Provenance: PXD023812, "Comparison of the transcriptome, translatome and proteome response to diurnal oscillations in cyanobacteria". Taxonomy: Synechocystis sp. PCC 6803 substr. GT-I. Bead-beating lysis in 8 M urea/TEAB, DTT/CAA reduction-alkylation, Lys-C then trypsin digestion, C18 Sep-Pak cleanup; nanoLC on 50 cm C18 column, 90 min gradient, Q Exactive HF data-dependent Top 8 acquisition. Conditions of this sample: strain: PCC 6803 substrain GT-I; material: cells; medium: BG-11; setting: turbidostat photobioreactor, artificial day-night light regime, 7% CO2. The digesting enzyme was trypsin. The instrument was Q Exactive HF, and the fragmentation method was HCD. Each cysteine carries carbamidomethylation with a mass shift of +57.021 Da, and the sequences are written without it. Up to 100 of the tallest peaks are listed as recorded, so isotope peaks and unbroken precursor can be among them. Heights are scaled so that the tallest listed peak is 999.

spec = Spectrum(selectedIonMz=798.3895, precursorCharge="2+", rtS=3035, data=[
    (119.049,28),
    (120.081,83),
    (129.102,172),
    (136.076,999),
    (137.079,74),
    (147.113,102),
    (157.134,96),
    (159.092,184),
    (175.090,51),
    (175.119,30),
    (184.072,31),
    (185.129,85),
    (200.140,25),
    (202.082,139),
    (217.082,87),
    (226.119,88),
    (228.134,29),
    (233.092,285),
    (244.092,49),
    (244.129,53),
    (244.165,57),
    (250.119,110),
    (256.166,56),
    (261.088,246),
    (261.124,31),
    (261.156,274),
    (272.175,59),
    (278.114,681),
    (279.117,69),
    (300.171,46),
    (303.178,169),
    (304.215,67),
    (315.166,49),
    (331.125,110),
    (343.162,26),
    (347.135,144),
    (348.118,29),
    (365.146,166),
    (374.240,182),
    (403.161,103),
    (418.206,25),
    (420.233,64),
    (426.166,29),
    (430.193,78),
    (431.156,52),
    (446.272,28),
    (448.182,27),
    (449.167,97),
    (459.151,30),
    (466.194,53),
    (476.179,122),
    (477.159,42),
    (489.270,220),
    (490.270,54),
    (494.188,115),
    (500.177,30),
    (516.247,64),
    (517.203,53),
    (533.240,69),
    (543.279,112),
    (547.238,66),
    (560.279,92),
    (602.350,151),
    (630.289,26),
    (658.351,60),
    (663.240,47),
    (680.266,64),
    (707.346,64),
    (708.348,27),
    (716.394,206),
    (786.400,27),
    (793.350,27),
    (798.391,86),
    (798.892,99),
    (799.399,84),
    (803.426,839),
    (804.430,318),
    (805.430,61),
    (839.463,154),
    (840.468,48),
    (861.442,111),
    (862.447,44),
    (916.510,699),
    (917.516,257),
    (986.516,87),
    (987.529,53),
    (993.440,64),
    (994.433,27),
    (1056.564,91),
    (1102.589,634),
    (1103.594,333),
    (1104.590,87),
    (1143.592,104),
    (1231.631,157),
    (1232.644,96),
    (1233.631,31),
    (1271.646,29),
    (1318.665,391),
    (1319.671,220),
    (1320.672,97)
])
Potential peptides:
  YNSEWLSNLDLNK | high
PTMs: none
Calculated mass: 1594.7627 Da
Cleavages seen: 11 of 12
Source protein: Tyrosine--tRNA ligase (tyrS, P73141)
Neutral mass: 1594.764 Da
Marked peaks: 147.113 y1 +K, 261.156 y2 +N, 374.240 y3 +L, 489.270 y4 +D, 602.350 y5 +L, 716.394 y6 +N, 803.426 y7 +S, 916.510 y8 +L, 1102.589 y9 +W, 1231.631 y10 +E, 1318.665 y11 +S, 278.114 b2 +YN, 365.146 b3 +S, 494.188 b4 +E, 680.266 b5 +W, 793.350 b6 +L, 129.102 y1-18, 244.129 y2-17, 786.400 y7-17, 261.088 b2-17, 347.135 b3-18, 348.118 b3-17, 476.179 b4-18, 477.159 b4-17, 663.240 b5-17, 250.119 a2, 466.194 a4, 798.391 precursor^2, 184.072 internal NS-18, 200.140 internal NL-28, 202.082 internal NS, 217.082 internal SE, 228.134 internal NL, 272.175 internal WL-28, 300.171 internal WL, 315.166 internal LSN, 331.125 internal NSE, 343.162 internal NLD, 403.161 internal SEW, 430.193 internal SNLD, 516.247 internal SEWL, 517.203 internal NSEW, 136.076 imm. Y, 159.092 imm. W, 137.079 imm. Y+i, 279.117 b2+i, 490.270 y4+i, 798.892 precursor^2+i, 799.399 precursor^2+2i, 804.430 y7+i, 805.430 y7+2i, 917.516 y8+i, 1103.594 y9+i, 1104.590 y9+2i, 1232.644 y10+i, 1319.671 y11+i, 1320.672 y11+2i